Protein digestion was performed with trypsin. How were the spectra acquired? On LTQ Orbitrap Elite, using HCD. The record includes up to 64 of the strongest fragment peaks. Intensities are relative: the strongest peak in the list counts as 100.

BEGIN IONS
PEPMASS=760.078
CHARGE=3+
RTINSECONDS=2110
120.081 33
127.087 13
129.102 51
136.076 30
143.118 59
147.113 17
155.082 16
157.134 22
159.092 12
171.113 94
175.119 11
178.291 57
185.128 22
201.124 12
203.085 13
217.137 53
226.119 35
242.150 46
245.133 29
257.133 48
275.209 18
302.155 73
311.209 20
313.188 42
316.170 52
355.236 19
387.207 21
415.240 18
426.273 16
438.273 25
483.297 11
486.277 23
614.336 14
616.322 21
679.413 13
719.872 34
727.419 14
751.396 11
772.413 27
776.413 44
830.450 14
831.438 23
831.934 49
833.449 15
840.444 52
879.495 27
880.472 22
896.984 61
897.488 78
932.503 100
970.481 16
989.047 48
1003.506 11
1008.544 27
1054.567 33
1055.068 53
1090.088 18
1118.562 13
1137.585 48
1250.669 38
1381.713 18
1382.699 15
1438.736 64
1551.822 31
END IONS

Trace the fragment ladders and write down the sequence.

Precursor: m/z 760.078; charge: 3+; neutral mass: 2277.212 Da.

y ladder, read from the C-terminal end, beginning with water plus a proton (19.018):
y1 147.113: +128.095 = K
y2 275.209: +128.096 = K
y3 438.273: +163.064 = Y
y5 679.413: +241.140 = a gap that fits L/I + Q (order open)
y7 879.495: +200.082 = a gap that fits A + E (order open)
y8 1008.544: +129.049 = E
y9 1137.585: +129.041 = E
y10 1250.669: +113.084 = L/I
y11 1381.713: +131.044 = M
y12 1438.736: +57.023 = G
y13 1551.822: +113.086 = L/I
From the last y ion to the whole peptide (MH+): 726.40 = a gap, not read here

b ladder as read from the N-terminus, with a proton (1.007) as the base:
b2 171.113: +170.106 = a gap that fits A + V, or G + L/I (order open)
b3 302.155: +131.042 = M
b4 415.240: +113.085 = L/I
b5 486.277: +71.037 = A
b7 727.419: +241.142 = a gap that fits L/I + Q (order open)

Combined: <gap 170.106>MLA<gap 241.142>LGMLEE<gap 200.082><gap 241.140>YKK. These steps give only the mass of each gap. Any L could be I.

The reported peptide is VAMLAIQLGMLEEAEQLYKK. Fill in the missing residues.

VA accounts for the 170.106 gap (calc. 170.106).
IQ accounts for the 241.142 gap (calc. 241.143).
AE accounts for the 200.082 gap (calc. 200.080).
QL accounts for the 241.140 gap (calc. 241.143).
Its calculated mass is 2277.211 Da, and the precursor gives 2277.212.

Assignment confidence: confident
Explained peaks: 129.102 is y_1-H2O, 136.076 is immonium Y, 143.118 is a_2, 147.113 is y_1, 157.134 is int(LA-CO), 171.113 is b_2, 185.128 is int(LA), 203.085 is int(AM), 217.137 is int(ML-CO), 242.150 is int(IQ), 245.133 is int(ML), 275.209 is y_2, 302.155 is b_3, 313.188 is int(AIQ), 316.170 is int(AML), 355.236 is int(IQL), 387.207 is int(AMLA), 415.240 is b_4, 426.273 is int(LAIQ), 438.273 is y_3, 486.277 is b_5, 679.413 is y_5, 719.872 is y_12 2+, 727.419 is b_7, 776.413 is y_13 2+, 831.438 is y_14-H2O 2+, 831.934 is y_14-NH3 2+, 840.444 is y_14 2+, 879.495 is y_7, 896.984 is y_15 2+, 897.488 is y_15 2+ M+1, 932.503 is y_16 2+, 989.047 is y_17 2+, 1008.544 is y_8, 1054.567 is y_18 2+, 1055.068 is y_18 2+ M+1, 1090.088 is y_19 2+, 1137.585 is y_9, 1250.669 is y_10, 1381.713 is y_11, 1382.699 is b_13-NH3, 1438.736 is y_12, 1551.822 is y_13